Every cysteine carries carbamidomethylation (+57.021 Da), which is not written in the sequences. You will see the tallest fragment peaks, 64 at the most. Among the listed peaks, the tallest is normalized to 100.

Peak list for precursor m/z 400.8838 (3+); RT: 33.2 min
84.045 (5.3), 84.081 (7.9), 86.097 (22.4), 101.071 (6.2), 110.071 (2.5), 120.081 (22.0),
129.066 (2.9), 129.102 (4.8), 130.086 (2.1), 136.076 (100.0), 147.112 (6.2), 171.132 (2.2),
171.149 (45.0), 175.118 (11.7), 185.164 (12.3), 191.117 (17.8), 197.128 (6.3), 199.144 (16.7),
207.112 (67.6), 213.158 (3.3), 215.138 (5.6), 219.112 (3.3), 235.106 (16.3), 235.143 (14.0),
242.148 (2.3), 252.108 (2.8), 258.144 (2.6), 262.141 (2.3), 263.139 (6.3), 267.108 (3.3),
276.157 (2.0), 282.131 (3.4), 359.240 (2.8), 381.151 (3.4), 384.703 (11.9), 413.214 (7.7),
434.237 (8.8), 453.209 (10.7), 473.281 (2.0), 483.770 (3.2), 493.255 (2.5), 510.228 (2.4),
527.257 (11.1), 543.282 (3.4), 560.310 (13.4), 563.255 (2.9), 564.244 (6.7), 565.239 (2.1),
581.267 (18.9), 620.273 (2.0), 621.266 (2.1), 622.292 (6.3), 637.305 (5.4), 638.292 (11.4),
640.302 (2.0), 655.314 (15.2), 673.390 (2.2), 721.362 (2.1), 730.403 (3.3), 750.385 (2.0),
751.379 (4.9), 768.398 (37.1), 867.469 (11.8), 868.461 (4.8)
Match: AYVVLQNHEK
Confidence in the match: high, 99%
Not ruled out: none close
Modifications: none
Elemental formula: C54H85N15O16
Monoisotopic mass: 1199.6299 Da
Matched intensity: 75%
Cleavages seen: 8 of 9
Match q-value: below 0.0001
Protein: Acyl-coenzyme A synthetase (BATR1942_12515, A0ABM5LZX6)
Organism: Bacillus atrophaeus
Interpreted peaks: 147.112 y1, 276.157 y2, 413.214 y3, 207.112 y3²⁺, 527.257 y4, 655.314 y5, 768.398 y6, 384.703 y6²⁺, 867.469 y7, 434.237 y7²⁺, 483.770 y8²⁺, 235.106 b2, 129.102 y1-H2O, 130.086 y1-NH3, 258.144 y2-H2O, 510.228 y4-NH3, 637.305 y5-H2O, 638.292 y5-NH3, 750.385 y6-H2O, 751.379 y6-NH3, 171.149 internal-VV-CO, 185.164 internal-VL-CO, 199.144 internal-VV, 213.158 internal-VL, 235.143 internal-YV-CO, 242.148 internal-LQ, 252.108 internal-NH, 263.139 internal-YV, 267.108 internal-HE, 381.151 internal-NHE, 493.255 internal-LQNH, 84.045 immonium E-H2O, 84.081 immonium K-NH3, 86.097 immonium L/I, 101.071 immonium Q, 110.071 immonium H, 136.076 immonium Y

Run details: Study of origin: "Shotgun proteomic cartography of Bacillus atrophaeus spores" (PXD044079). The sample material stems from Bacillus atrophaeus ATCC 9372. Recorded for this sample: strain: ATCC 9372; material: spores; extract: SDS-PAGE single band, trypsin digest. Enzymatic digestion was performed using trypsin. MS/MS acquired on Q Exactive HF.